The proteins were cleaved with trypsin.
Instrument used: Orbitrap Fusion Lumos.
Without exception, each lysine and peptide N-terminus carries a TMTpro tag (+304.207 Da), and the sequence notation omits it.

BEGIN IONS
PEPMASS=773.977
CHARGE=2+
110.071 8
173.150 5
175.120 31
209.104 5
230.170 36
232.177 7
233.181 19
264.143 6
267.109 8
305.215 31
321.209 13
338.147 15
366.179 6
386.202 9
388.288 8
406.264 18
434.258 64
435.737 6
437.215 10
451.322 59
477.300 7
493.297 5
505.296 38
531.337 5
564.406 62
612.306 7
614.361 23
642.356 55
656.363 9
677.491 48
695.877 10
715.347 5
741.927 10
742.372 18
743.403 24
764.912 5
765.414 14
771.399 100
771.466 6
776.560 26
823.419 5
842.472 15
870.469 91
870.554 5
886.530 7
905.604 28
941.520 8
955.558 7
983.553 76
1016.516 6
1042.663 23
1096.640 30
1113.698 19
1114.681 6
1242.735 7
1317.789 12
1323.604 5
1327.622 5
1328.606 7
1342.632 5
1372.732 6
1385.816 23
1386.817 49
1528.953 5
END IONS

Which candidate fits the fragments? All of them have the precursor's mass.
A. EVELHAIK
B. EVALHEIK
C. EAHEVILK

Option C: EAHEVILK. How many b and y ions does each candidate match? 6 for A, 6 for B and 16 for C.

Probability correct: 0.99
Peak assignments: immonium H at 110.071; internal AH at 209.104; internal HE at 267.109; whole tag at 305.215; internal AHE at 338.147; internal HEV at 366.179; b4++ at 386.202; a1+ at 406.264; b1+ at 434.258; b5++ at 435.737; internal AHEV at 437.215; y1+ at 451.322; a2+ at 477.300; b2+ at 505.296; y2+ at 564.406; a3+ at 614.361; b3+ at 642.356; y3+ at 677.491; a4+ at 743.403; b4+ at 771.399; y4+ at 776.560; a5+ at 842.472; b5+ at 870.469; y5+ at 905.604; a6+ at 955.558; b6+ at 983.553; y6+ at 1042.663; b7+ at 1096.640; y7+ at 1113.698